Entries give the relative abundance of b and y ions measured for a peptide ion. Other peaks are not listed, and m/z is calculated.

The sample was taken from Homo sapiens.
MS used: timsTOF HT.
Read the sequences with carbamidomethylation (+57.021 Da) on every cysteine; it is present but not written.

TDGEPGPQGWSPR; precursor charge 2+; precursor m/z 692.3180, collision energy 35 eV
274.103 78 b3
403.146 94 b4
602.305 89 y5
827.416 100 y7
884.437 83 y8
981.490 83 y9

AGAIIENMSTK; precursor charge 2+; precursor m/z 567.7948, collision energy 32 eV
200.103 100 b3
248.160 33 y2
313.187 23 b4
335.193 59 y3
580.276 50 y5
709.319 53 y6
822.403 84 y7
935.487 16 y8
1006.524 50 y9
1063.545 22 y10

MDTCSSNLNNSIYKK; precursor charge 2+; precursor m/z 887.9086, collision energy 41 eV
348.122 53 b3
866.473 64 y7
909.344 18 b8
1093.600 24 y9
1180.632 100 y10
1224.462 18 b11
1267.664 34 y11

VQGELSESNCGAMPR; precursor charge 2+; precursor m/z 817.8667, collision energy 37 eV
228.134 85 b2
285.156 100 b3
414.198 80 b4
614.314 60 b6
892.376 28 y8
1108.451 40 y10
1221.535 67 y11

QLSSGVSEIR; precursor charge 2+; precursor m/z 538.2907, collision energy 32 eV
242.150 22 b2
288.203 36 y2
329.182 23 b3
416.214 12 b4
417.246 12 y3
504.278 39 y4
603.346 46 y5
660.367 52 y6
747.400 26 y7
834.432 100 y8
947.516 15 y9

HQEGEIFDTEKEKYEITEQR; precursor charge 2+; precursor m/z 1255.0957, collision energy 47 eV
395.167 100 b3
533.268 75 y4
581.231 68 b5
956.411 55 b8
1443.639 53 b12
1571.734 52 b13

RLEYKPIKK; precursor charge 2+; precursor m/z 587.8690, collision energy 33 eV
485.345 39 y4
690.393 25 b5
900.530 22 b7
1018.630 15 y8
1028.625 100 b8

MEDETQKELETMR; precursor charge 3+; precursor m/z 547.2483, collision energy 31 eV
261.090 50 b2
306.159 15 y2
376.117 30 b3
407.207 100 y3
453.739 37 y7^2
505.160 28 b4
517.769 29 y8^2
536.250 39 y4
568.292 29 y9^2
632.814 40 y10^2
649.334 32 y5
690.327 76 y11^2
733.313 9 b12^2
754.849 56 y12^2
778.376 45 y6
862.361 10 b7
906.471 32 y7
991.404 10 b8
1034.530 23 y8
1135.578 12 y9

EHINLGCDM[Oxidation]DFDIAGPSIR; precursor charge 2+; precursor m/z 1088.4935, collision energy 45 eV
375.235 56 y3
380.193 34 b3
494.236 74 b4
529.309 35 y5
600.346 51 y6
607.320 100 b5
664.341 28 b6
713.430 42 y7
824.372 43 b7
1086.434 38 b9
1352.615 33 y12

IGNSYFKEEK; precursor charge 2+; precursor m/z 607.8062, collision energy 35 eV
276.155 75 y2
372.188 100 b4
405.198 88 y3
533.293 82 y4
535.251 26 b5
680.361 53 y5
682.320 66 b6
843.425 76 y6
930.457 56 y7
939.457 69 b8
1044.500 32 y8
1068.500 61 b9
1101.521 59 y9

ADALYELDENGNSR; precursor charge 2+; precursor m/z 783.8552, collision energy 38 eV
258.108 52 b3
371.193 33 b4
433.215 30 y4
534.256 38 b5
547.258 26 y5
663.298 29 b6
676.301 47 y6
776.383 65 b7
791.328 23 y7
904.412 100 y8
1020.452 22 b9
1033.454 45 y9
1191.516 19 b11
1196.518 28 y10
1305.559 23 b12
1392.591 40 b13

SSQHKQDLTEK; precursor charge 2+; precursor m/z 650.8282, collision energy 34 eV
440.189 100 b4
568.284 21 b5
605.314 36 y5
733.373 15 y6
811.369 65 b7
1025.501 61 b9